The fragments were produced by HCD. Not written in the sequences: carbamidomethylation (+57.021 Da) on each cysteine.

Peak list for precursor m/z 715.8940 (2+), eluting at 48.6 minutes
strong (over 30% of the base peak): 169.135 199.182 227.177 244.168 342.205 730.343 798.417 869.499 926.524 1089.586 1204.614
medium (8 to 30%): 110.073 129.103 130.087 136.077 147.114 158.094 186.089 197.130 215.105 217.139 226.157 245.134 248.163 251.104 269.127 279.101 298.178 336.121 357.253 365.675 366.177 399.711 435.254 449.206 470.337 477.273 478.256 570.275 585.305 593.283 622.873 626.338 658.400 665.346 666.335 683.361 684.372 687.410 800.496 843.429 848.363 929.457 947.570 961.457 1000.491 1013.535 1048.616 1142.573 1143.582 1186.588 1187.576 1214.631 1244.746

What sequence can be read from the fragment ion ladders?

The neutral mass is 1429.773 Da for the 2+ precursor at m/z 715.8940.

From the C-terminus, the y series, with water plus one proton (19.018) as its origin:
y1 147.114: +128.096 = K
y2 244.168: +97.054 = P
y3 357.253: +113.085 = L/I
y4 470.337: +113.084 = L/I
y6 658.400: +188.063 = a gap that may be G + M, or S + T (this step gives no order)
y8 869.499: +211.099 = a gap that may be N + P (this step gives no order)
y9 926.524: +57.025 = G
y10 1089.586: +163.062 = Y
y11 1204.614: +115.028 = D
The gap from the last y ion to the whole peptide (MH+) is 226.17, which corresponds to maybe L/I + L/I

b-ion ladder, read starting at the N-terminus, from a single proton (1.007):
b2 227.177: +226.170 = maybe L/I + L/I
b3 342.205: +115.028 = D
b ion 961.457: +619.252 = a gap, not read here

From these steps alone: {226.170}DYG{211.099}{188.063}LLPK. Leu and Ile weigh the same, so both are written L.

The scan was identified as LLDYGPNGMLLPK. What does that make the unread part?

226.170 = LL (calculated 226.168)
211.099 = PN (calculated 211.096)
188.063 = GM (calculated 188.062)
Peptide mass: 1429.764 Da (calculated).

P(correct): 99%
Peak identities: 199.182 a2; 926.524 y9; 244.168 y2; 342.205 b3; 1204.614 y11; 869.499 y8; 227.177 b2; 1089.586 y10; 147.114 y1; 136.077 imm(Y); 251.104 int. DY-CO; 129.103 y1-H2O; 357.253 y3; 435.254 y8^2+; 961.457 b9; 626.338 int. PNGMLL; 217.139 int. ML-CO; 336.121 int. DYG; 226.157 y2-H2O; 658.400 y6; 130.087 y1-NH3; 449.206 int. LDYG; 470.337 y4; 269.127 int. GPN; 245.134 int. ML; 279.101 int. DY